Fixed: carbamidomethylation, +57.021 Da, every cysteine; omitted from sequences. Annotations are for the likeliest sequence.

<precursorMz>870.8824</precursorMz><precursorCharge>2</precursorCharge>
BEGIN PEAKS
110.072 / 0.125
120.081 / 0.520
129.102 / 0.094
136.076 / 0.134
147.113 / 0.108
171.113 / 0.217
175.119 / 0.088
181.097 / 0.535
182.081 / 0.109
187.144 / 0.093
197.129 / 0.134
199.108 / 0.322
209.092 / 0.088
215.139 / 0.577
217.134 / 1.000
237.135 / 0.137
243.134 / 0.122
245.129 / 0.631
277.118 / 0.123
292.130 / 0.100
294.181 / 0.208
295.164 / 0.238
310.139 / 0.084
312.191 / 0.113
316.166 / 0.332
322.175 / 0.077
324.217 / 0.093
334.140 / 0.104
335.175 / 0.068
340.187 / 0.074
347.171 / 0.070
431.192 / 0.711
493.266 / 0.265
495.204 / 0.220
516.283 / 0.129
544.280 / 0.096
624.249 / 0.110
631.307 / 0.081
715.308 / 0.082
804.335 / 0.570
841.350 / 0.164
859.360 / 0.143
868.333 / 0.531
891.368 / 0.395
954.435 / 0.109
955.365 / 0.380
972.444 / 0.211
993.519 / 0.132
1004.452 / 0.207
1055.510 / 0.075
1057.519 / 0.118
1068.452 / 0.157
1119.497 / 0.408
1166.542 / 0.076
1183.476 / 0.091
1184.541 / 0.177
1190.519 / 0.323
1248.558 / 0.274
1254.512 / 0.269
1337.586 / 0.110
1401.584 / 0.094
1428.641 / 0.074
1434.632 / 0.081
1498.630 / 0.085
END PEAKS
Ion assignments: y_1 (147.113), y_3 (335.175), y_4 (495.204), y_5 (624.249), y_7 (868.333), y_8 (955.365), y_9 (1068.452), y_10 (1183.476), y_11 (1254.512), y_12 (1401.584), y_13 (1498.630), b_2 (243.134), b_3 (340.187), y_1-H2O (129.102), y_7-CH4SO (804.335), y_8-CH4SO (891.368), y_9-CH4SO (1004.452), y_11-CH4SO (1190.519), y_12-CH4SO (1337.586), y_13-CH4SO (1434.632), b_3-H2O (322.175), a_2 (215.139), a_3 (312.191), int. PFA (316.166), int. FAD (334.140), int. PFAD (431.192), int. PFADL (544.280), int. PFADLS (631.307), immonium F (120.081)
Suggested sequence: EIPFADLSPM[Oxidation]ECGMK, probability 0.99
PTMs: oxidation on M10
Elemental formula: C74H117N17O25S3
Calculated mass: 1739.7569 Da
Share of listed intensity explained: 49%
Cleavages seen: 11 of 14
Measured neutral mass: 1739.750 Da

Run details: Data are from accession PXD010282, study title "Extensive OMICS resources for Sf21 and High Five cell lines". Organisms in this study: Spodoptera frugiperda and Trichoplusia ni. Cleavage enzyme: trypsin. Fragment peaks have been charge-reduced to 1+ wherever their charge could be determined.